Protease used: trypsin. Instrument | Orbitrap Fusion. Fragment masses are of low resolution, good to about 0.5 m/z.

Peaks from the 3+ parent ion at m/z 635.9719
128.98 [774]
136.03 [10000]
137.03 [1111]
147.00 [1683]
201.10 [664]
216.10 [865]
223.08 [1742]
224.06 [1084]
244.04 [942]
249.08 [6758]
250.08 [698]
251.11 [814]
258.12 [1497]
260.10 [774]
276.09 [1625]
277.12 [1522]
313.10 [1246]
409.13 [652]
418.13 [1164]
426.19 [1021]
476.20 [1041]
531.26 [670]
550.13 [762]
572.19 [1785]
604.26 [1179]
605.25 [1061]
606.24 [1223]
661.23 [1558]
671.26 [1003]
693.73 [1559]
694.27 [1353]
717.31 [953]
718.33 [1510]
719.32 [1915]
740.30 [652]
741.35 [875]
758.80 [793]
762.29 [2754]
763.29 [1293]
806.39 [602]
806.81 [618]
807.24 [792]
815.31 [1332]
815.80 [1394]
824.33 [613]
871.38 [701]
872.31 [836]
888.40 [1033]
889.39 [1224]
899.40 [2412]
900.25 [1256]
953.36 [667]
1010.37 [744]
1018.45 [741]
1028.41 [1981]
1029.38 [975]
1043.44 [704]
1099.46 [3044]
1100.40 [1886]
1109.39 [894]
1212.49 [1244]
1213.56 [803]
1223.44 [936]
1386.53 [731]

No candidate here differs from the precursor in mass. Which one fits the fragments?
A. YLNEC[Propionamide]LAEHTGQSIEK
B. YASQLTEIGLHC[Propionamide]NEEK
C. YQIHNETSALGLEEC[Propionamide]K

Best fit: A

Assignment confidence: fairly high
Fragment assignments: 128.98 y1-H2O, 136.03 immonium Y, 147.00 y1, 249.08 a2, 258.12 y2-H2O, 276.09 y2, 476.20 y4, 550.13 y10²⁺, 604.26 y5, 661.23 y6, 693.73 y12²⁺, 758.80 y13²⁺, 762.29 y7, 763.29 y7 M+1, 806.39 y14-H2O²⁺, 807.24 b6, 815.31 y14²⁺, 871.38 b15-H2O²⁺, 899.40 y8, 900.25 y8 M+1, 1010.37 y9-H2O, 1028.41 y9, 1029.38 y9 M+1, 1099.46 y10, 1100.40 y10 M+1, 1212.49 y11, 1213.56 y11 M+1, 1386.53 y12